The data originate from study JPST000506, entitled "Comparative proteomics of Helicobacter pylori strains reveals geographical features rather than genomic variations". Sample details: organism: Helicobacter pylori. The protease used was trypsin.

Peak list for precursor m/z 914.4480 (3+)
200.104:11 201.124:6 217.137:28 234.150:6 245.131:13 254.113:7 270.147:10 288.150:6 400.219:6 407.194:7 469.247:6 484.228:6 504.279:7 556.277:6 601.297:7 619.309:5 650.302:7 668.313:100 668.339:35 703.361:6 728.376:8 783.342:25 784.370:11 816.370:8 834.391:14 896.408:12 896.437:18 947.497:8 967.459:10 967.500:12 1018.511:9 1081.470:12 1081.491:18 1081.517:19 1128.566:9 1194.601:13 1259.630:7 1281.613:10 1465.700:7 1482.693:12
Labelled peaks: y_4 = 484.228 | y_6 +PS = 668.313 | y_7 +D = 783.342 | y_8 +L = 896.437 | y_9 +A = 967.459 | y_10 +N = 1081.517 | y_11 +L = 1194.601 | y_12 +S = 1281.613 | y_14 +SN = 1482.693 | b_2 +ML = 245.131 | b_6 = 619.309 | b_8 +SQ = 834.391 | b_9 +I = 947.497 | b_10 +A = 1018.511 | b_12 +QI = 1259.630 | y_6-18 = 650.302 | y_14-17 = 1465.700 | b_6-18 = 601.297 | b_8-18 = 816.370 | b_11-18 = 1128.566 | a_2 = 217.137 | int(LS) = 201.124 | int(SQIA) = 400.219
Suggested sequence: MLSSLSSQIAQISNSLNALDPSSYSK
Probability: 99%
PTMs: none | Precursor error: -13.4 ppm | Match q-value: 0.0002 | Precursor neutral mass: 2740.322 Da | Residues whose order the peaks leave open: M1-L2, S3-S6, S7-Q8, Q11-I12, S13-N14, P21-S22, S23-K26